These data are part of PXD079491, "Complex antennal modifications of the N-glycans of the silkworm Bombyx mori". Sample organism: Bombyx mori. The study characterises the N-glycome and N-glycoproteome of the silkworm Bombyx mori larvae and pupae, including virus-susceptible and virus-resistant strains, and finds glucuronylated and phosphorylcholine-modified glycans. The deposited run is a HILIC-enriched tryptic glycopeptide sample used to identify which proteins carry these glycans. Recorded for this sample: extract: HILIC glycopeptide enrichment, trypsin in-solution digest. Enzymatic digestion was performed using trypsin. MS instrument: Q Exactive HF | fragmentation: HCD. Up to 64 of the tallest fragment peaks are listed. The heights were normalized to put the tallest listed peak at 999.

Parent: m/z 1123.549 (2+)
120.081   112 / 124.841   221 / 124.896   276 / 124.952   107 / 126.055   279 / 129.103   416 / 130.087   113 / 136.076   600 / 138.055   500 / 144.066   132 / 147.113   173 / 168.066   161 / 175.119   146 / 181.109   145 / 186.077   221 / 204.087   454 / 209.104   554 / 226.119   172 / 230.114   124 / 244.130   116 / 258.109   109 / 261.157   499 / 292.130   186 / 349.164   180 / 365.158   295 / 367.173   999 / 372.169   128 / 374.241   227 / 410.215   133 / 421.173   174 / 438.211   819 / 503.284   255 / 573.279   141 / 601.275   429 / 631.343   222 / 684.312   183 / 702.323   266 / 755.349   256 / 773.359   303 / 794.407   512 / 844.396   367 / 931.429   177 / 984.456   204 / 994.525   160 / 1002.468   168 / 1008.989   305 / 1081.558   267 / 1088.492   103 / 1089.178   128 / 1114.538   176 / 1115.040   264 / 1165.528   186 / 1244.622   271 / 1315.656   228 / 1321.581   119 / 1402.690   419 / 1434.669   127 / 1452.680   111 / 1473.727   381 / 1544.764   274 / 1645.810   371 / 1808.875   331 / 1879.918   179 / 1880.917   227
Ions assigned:
| m/z | ion |
|---|---|
| 147.113 | y1 |
| 261.157 | y2 |
| 374.241 | y3 |
| 503.284 | y4 |
| 631.343 | y5 |
| 794.407 | y6 |
| 994.525 | y8 |
| 1081.558 | y9 |
| 1244.622 | y10 |
| 1315.656 | y11 |
| 1402.690 | y12 |
| 1473.727 | y13 |
| 1544.764 | y14 |
| 1645.810 | y15 |
| 1808.875 | y16 |
| 1879.918 | y17 |
| 1008.989 | y18(2+) |
| 230.114 | b2 |
| 367.173 | b3 |
| 438.211 | b4 |
| 601.275 | b5 |
| 702.323 | b6 |
| 773.359 | b7 |
| 844.396 | b8 |
| 931.429 | b9 |
| 1002.468 | b10 |
| 1165.528 | b11 |
| 1452.680 | b14 |
| 129.103 | y1-18 |
| 130.087 | y1-17 |
| 244.130 | y2-17 |
| 349.164 | b3-18 |
| 684.312 | b6-18 |
| 755.349 | b7-18 |
| 984.456 | b10-18 |
| 1321.581 | b13-18 |
| 1434.669 | b14-18 |
| 410.215 | a4 |
| 573.279 | a5 |
| 1114.538 | p-18(2+) |
| 1115.040 | p-17(2+) |
| 181.109 | internal HA-28 |
| 209.104 | internal HA |
| 258.109 | internal QE |
| 292.130 | internal YQ |
| 372.169 | internal HAY |
| 421.173 | internal YQE |
| 136.076 | Imm-Y |
| 1880.917 | y17+i |
Plausible peptides:
1. TQHAYTAASAYSSIYQEINK, 0.99
Modified residues: none
Elemental formula: C99H148N26O34
Explained intensity: 80%
Bonds covered: 17 of 19
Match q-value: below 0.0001
Species: Bombyx mori
Measured neutral mass: 2245.083 Da